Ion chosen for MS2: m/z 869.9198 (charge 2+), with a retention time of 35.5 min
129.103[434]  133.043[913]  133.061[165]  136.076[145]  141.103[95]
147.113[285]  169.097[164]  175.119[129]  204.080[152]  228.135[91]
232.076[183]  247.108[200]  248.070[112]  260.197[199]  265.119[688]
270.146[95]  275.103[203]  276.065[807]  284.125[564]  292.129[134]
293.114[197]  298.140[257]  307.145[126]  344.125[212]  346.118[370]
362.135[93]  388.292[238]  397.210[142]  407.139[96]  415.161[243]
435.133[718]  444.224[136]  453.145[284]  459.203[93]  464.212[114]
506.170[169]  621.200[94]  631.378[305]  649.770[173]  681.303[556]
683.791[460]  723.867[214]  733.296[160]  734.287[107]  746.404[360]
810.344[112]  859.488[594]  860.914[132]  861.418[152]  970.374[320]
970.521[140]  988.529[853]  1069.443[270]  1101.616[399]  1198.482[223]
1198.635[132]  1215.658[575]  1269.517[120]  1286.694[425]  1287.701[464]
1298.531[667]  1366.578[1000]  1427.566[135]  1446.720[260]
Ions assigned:
| m/z | ion |
|---|---|
| 147.11 | y1 +K |
| 260.20 | y2 +L |
| 388.29 | y3 +K |
| 631.38 | y5 +NE |
| 746.40 | y6 +D |
| 859.49 | y7 +I |
| 988.53 | y8 +E |
| 1101.62 | y9 +L |
| 1215.66 | y10 +N |
| 1286.69 | y11 +A |
| 1446.72 | y12 +C(cam) |
| 723.87 | y12 2+ |
| 293.11 | b2 +EY |
| 453.15 | b3 +C(cam) |
| 129.10 | y1-H2O |
| 970.52 | y8-H2O |
| 1198.64 | y10-NH3 |
| 275.10 | b2-H2O |
| 435.13 | b3-H2O |
| 506.17 | b4-H2O |
| 621.20 | b5-NH3 |
| 733.30 | b6-H2O |
| 734.29 | b6-NH3 |
| 265.12 | a2 |
| 860.91 | parent-H2O 2+ |
| 204.08 | internal-C(cam)A-CO |
| 228.14 | internal-NL |
| 232.08 | internal-C(cam)A |
| 346.12 | internal-C(cam)AN |
| 459.20 | internal-C(cam)ANL |
| 133.04 | imm. C(cam) |
| 136.08 | imm. Y |
| 861.42 | parent-H2O 2+ M+1 |
| 1287.70 | y11 M+1 |
Match: EYC(cam)ANLEIDNEKLK, 0.99
Modifications: carbamidomethylation on C3; Formula: C74H119N19O27S; Theoretical neutral mass: 1737.8244 Da; Share of listed intensity explained: 58%; Bonds covered: 11 of 13; From protein: GRIP and coiled-coil domain-containing protein 2-like (LOC116301995, A0A6P8IJG5); Neutral mass: 1737.825 Da; Stretches of unproven order: E1-Y2, N10-E11

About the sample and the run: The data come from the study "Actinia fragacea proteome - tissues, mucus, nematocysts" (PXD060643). Sample origin: Actinia fragacea. Conditions of this sample: extract: SDT buffer protein extract, trypsin digest. Cleaved with trypsin. Instrument: Q Exactive HF; fragmentation: HCD.